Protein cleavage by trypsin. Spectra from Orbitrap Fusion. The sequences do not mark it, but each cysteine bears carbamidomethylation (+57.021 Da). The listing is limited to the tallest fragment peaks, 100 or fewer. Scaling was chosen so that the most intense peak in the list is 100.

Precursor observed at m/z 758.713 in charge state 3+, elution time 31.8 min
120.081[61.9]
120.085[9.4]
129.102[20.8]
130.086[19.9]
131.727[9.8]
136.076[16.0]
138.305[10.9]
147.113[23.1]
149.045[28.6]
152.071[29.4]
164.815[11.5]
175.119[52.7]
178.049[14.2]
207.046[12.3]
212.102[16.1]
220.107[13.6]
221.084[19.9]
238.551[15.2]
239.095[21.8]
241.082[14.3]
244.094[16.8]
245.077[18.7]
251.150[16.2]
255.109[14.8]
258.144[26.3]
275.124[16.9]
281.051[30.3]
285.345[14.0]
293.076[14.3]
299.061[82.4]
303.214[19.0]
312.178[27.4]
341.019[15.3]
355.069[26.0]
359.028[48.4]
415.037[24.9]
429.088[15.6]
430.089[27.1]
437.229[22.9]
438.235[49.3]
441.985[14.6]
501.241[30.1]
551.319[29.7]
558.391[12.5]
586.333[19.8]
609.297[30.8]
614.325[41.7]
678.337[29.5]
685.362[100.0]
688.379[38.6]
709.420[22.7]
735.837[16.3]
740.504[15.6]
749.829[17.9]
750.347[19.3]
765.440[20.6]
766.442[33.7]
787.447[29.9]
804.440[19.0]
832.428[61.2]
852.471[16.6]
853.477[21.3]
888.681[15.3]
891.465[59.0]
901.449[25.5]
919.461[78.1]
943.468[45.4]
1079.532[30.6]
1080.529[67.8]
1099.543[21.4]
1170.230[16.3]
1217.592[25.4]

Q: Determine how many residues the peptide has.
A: Number of residues: 19.

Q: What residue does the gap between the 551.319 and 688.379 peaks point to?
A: Taking the difference yields 137.060, in agreement with histidine (H), residue mass 137.059.

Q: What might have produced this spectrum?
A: DRTQIAFSPNNNEVHIYQK - 99%

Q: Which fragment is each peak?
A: 147.113 -> y1, 438.235 -> y3, 551.319 -> y4, 688.379 -> y5, 787.447 -> y6, 678.337 -> y11²⁺, 501.241 -> b4, 614.325 -> b5, 685.362 -> b6, 832.428 -> b7, 919.461 -> b8, 129.102 -> y1-H2O, 130.086 -> y1-NH3, 258.144 -> y2-NH3, 255.109 -> b2-NH3, 901.449 -> b8-H2O, 735.837 -> b13-NH3²⁺, 586.333 -> a5, 804.440 -> a7, 891.465 -> a8, 120.081 -> imm. F, 136.076 -> imm. Y

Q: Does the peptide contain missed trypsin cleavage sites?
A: Missed after R2; count 1.

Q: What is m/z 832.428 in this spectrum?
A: m/z 832.428, ion b7, the first 7 residues (DRTQIAF), charge 1+.